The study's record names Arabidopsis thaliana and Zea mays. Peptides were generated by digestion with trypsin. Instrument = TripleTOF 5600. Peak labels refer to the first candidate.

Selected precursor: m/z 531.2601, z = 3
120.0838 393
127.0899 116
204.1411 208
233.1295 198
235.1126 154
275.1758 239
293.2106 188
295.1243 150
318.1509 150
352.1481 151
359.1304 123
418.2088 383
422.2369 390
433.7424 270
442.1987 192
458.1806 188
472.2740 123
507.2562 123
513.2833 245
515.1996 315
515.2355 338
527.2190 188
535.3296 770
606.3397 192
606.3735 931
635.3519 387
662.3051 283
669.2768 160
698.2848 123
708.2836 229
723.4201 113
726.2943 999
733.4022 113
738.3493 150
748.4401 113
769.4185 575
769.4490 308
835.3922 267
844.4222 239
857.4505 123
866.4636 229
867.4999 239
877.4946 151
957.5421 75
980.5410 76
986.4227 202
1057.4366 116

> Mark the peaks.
[(204.1411, "y2 +GK"), (275.1758, "y3 +A"), (422.2369, "y4 +F"), (535.3296, "y5 +L"), (606.3735, "y6 +A"), (769.4185, "y7 +Y"), (866.4636, "y8 +P"), (433.7424, "y8 2+"), (980.5410, "y10 +GG"), (295.1243, "b2 +M(ox)F"), (458.1806, "b3 +Y"), (515.1996, "b4 +G"), (669.2768, "b6 +PG"), (726.2943, "b7 +G"), (986.4227, "b9 +PY"), (1057.4366, "b10 +A"), (662.3051, "b7-CH4SO"), (708.2836, "b7-H2O"), (235.1126, "int. YA"), (318.1509, "int. YGP"), (120.0838, "imm F")]

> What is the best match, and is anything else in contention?
M(ox)FYGPGGPYALFAGK, 99%

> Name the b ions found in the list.
b2, b3, b4, b6, b7, b9 and b10.

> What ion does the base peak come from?
Assignment for m/z 726.2943: b7, i.e. the first 7 residues (MFYGPGG), charge 1+.

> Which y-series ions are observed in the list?
y2, y3, y4, y5, y6, y7, y8 and y10.